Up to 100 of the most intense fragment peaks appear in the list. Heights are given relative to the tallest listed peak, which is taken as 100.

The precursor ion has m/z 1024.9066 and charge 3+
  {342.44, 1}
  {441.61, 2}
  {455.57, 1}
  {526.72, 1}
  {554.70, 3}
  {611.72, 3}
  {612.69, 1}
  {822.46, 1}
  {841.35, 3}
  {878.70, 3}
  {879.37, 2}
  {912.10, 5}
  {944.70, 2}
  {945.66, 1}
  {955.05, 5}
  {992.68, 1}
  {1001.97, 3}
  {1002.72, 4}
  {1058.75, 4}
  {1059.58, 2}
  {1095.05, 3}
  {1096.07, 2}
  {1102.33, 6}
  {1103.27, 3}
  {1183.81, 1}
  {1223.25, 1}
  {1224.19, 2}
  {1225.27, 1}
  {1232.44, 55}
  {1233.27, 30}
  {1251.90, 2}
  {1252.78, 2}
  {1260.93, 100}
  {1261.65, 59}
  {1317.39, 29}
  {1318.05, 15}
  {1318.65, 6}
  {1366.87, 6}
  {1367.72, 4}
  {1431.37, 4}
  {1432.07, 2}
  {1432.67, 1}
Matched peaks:
* 342.44 = b3
* 554.70 = b5
* 611.72 = b6
* 612.69 = b6 M+1
* 1001.97 = y18^2+
* 1318.05 = y11-H2O
* 1432.07 = y12-NH3
Best hit: VLEVLGPYSIDNGGPLLLKPIYFQGLEK (60%); alternatively something else (40%)
Neutral mass: 3071.698 Da

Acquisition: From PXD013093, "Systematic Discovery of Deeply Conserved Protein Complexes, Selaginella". The sample was prepared from Selaginella moellendorffii. The protease used was trypsin. The measurements were made on Orbitrap Fusion Lumos. MS2 resolution: low (0.5 m/z tolerance).